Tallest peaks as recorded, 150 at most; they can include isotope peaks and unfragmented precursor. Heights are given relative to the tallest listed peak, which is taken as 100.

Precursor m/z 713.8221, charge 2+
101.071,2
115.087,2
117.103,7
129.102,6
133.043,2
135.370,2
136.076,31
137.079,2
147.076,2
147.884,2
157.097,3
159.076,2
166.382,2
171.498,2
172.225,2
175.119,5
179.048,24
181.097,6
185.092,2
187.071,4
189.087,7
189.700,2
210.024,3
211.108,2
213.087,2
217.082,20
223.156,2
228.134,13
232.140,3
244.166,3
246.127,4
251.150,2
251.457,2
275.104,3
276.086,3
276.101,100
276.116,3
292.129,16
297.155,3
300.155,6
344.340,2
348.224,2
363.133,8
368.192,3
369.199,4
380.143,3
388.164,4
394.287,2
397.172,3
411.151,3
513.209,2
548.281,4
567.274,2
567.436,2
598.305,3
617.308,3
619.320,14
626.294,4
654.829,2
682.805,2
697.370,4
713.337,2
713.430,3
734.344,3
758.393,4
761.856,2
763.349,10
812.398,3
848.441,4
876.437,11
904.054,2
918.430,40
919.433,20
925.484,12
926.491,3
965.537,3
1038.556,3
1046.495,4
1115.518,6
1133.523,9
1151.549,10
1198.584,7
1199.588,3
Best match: YPDHLHISTSPC(+57.02), almost certain
Mods: carbamidomethylation on C12; Molecular formula: C62H91N17O20S; Theoretical neutral mass: 1425.6347 Da; Mass error: -3.5 ppm; Explained intensity: 43%; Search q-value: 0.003; Observed mass: 1425.630 Da
Assigned peaks: 133.04 = immonium C(cam), 136.08 = immonium Y, 137.08 = immonium Y M+1, 157.10 = internal SP-CO, 179.05 = y1, 185.09 = internal SP, 189.09 = internal ST, 213.09 = internal PD, 223.16 = internal HL-CO, 251.15 = internal HL, 276.10 = y2, 276.12 = internal STS, 363.13 = y3, 513.21 = b4, 567.27 = b10-H2O^2, 626.29 = b5, 763.35 = b6, 848.44 = a7, 876.44 = b7, 1046.50 = b9-H2O, 1151.55 = b10

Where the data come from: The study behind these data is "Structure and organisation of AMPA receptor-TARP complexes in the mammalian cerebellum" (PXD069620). Sample species: Sus scrofa domesticus. Experimental condition: material: cerebellar synaptosome AMPA receptor complexes; treatment: GluA4 nanobody (Nb74) pull-down. The protease here was trypsin. Instrument: Q Exactive Plus (fragmentation by HCD).